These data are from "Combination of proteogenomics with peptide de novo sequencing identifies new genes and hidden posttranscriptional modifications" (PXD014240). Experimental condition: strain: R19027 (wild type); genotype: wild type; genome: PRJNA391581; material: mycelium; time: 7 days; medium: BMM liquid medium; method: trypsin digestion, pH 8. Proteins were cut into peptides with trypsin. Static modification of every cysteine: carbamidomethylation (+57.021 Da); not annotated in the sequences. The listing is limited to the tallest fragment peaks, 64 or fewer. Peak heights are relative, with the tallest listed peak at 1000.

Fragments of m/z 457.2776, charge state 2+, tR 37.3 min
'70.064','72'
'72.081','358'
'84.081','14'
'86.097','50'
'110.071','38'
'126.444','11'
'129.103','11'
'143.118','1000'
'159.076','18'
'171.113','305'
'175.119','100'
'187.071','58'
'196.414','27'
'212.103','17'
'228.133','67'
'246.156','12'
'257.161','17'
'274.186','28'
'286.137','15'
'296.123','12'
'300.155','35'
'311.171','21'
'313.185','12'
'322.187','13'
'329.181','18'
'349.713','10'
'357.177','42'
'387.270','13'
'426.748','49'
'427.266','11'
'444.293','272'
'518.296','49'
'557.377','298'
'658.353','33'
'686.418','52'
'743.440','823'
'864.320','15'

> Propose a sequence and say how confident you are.
AVGELGLVR
ID confidence: secure

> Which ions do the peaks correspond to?
y1 = 175.119 | y2 = 274.186 | y3 = 387.270 | y4 = 444.293 | y5 = 557.377 | y6 = 686.418 | y7 = 743.440 | b2 = 171.113 | b3 = 228.133 | b4 = 357.177 | y2-NH3 = 257.161 | y4-NH3 = 427.266 | a2 = 143.118 | a4 = 329.181 | internal GE-CO = 159.076 | internal GE = 187.071 | internal VGE = 286.137 | internal GEL = 300.155 | imm V = 72.081 | imm L/I = 86.097

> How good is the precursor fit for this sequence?
Taking 457.2769 as the calculated m/z, the error equals +1.5 ppm.

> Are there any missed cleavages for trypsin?
Zero.

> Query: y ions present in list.
y1, y2, y3, y4, y5, y6 and y7.

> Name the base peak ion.
That peak, m/z 143.118, is a2: the first 2 residues (AV), charge 1+, minus CO.